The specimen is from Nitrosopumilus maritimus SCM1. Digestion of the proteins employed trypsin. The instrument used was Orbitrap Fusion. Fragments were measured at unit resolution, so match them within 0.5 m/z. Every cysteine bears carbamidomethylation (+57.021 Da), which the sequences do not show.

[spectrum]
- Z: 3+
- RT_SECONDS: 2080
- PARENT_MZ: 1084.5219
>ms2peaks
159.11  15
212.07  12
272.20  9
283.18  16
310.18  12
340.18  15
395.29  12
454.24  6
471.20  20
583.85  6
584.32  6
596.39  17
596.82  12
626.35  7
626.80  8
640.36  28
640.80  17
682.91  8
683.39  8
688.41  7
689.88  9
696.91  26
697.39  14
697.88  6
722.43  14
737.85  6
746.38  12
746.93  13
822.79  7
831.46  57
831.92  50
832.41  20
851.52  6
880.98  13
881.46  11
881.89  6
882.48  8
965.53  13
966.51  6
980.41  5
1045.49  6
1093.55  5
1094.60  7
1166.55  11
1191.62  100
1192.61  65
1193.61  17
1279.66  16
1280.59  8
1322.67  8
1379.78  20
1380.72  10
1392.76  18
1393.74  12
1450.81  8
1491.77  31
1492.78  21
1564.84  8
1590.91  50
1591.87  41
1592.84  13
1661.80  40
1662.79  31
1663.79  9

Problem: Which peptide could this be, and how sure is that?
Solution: WLDEQNEHNILVVPNAGMPENEGGQAVYK (99%)

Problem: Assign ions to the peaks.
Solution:
y11: 1191.62
y11 iso1: 1192.61
y16^2: 831.46
b13: 1590.91
b13 iso1: 1591.87
y16: 1661.80
y16 iso1: 1662.79
b12: 1491.77
b10^2: 640.36
b11^2: 696.91
b12 iso1: 1492.78
y13: 1379.78
b11: 1392.76
y11^2: 596.39
b10: 1279.66
b2-NH3: 283.18
imm. W: 159.11
y7: 722.43
y17^2: 880.98
y9: 965.53
y2: 310.18
b12^2: 746.38
b11 iso1: 1393.74
b9: 1166.55
y13 iso1: 1380.72
a2: 272.20
y14: 1450.81
b10 iso1: 1280.59
y15: 1564.84
y10: 1094.60
b9^2: 583.85
y9 iso1: 966.51
y8: 851.52